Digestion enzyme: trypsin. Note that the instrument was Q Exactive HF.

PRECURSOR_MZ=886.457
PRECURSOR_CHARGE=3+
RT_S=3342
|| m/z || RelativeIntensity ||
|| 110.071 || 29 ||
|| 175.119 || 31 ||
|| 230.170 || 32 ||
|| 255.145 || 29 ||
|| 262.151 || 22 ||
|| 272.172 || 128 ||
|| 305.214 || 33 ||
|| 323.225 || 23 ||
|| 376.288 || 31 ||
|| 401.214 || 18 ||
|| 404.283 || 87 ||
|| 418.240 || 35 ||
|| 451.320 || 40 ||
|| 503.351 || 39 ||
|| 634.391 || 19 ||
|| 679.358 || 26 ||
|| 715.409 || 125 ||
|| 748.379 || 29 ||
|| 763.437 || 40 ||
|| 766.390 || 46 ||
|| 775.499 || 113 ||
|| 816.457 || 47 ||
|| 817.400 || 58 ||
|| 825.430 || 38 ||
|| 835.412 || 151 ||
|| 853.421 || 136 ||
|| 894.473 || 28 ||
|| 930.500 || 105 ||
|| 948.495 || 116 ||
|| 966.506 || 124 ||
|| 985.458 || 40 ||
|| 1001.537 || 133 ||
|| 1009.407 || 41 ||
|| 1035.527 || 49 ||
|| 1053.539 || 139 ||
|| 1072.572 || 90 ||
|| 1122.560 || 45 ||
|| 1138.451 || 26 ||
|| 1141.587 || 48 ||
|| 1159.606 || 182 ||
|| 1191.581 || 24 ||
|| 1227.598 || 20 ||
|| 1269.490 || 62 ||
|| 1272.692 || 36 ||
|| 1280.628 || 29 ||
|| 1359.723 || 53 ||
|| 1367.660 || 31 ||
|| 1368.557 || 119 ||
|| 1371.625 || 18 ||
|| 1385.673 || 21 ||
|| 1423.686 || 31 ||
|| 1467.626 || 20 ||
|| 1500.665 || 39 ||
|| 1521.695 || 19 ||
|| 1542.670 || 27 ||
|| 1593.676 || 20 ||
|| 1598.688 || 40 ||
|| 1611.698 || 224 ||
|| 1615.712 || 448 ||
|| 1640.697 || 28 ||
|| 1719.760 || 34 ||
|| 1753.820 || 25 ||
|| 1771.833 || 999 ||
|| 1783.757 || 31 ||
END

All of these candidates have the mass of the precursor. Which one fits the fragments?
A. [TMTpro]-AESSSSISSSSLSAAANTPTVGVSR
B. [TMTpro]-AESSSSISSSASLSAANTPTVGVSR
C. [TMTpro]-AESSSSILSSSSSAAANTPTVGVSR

B: [TMTpro]-AESSSSISSSASLSAANTPTVGVSR. Matches (b and y ions) = 14 for A, 18 for B and 12 for C.

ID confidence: 99%
Peak annotations:
175.12 → y1
262.15 → y2
305.21 → cleaved tag
401.21 → y4-NH3
418.24 → y4
679.36 → b4
715.41 → y7
748.38 → b5-H2O
766.39 → b5
816.46 → y8
825.43 → a6
835.41 → b6-H2O
853.42 → b6
930.50 → y9
948.50 → b7-H2O
966.51 → b7
1001.54 → y10
1035.53 → b8-H2O
1053.54 → b8
1072.57 → y11
1122.56 → b9-H2O
1141.59 → y12-H2O
1159.61 → y12
1227.60 → b10
1272.69 → y13
1280.63 → b11-H2O
1359.72 → y14
1367.66 → b12-H2O
1385.67 → b12